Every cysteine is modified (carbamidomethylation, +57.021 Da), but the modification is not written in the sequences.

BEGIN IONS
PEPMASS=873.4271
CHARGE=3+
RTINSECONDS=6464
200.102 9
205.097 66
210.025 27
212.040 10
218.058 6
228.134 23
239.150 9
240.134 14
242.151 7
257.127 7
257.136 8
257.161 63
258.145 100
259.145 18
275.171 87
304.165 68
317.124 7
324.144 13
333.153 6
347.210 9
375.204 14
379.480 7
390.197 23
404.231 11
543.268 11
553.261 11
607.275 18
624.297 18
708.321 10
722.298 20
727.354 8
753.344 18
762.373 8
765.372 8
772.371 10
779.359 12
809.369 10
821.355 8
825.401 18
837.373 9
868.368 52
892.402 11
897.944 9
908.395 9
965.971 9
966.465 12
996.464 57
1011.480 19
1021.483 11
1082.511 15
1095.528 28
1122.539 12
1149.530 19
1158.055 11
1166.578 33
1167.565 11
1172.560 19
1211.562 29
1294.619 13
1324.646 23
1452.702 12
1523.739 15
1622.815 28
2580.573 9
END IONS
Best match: FGVAGQQHWAELQAVKDEAYDQK
Confidence: 0.99
Elemental formula: C117H172N32O37
Matched intensity: 77%
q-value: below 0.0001
Protein match: Trichohyalin (LtaPh_2210000, A0A640KG94)
Taxon: Leishmania tarentolae
Measured neutral mass: 2617.259 Da
Order taken from the database: F1-G2, G5-Q7, Q22-K23
Interpreted peaks:
- 200.10: QA internal
- 205.10: b2
- 228.13: GVA internal
- 242.15: LQ internal
- 257.16: y2-18
- 258.15: y2-17
- 275.17: y2
- 304.17: b3
- 324.14: HW internal
- 347.21: a4
- 375.20: b4
- 390.20: y3
- 553.26: y4
- 607.28: y5-17
- 624.30: y5
- 753.34: y6
- 762.37: b14^2+
- 772.37: y20^3+
- 825.40: b8
- 868.37: y7
- 965.97: y16^2+
- 966.47: y16^2+ 13C
- 996.46: y8
- 1011.48: b9
- 1021.48: y17-17^2+
- 1082.51: b10
- 1095.53: y9
- 1122.54: y19^2+
- 1158.06: y20^2+
- 1166.58: y10
- 1172.56: b21^2+
- 1211.56: b11
- 1294.62: y11
- 1324.65: b12
- 1452.70: b13
- 1523.74: b14
- 1622.82: b15

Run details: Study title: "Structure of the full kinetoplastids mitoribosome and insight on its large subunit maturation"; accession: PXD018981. Organisms in this study: Leishmania tarentolae and Trypanosoma cruzi cruzi. Protein cleavage by trypsin. The fragmentation method was HCD, and the measurements were made on Q Exactive.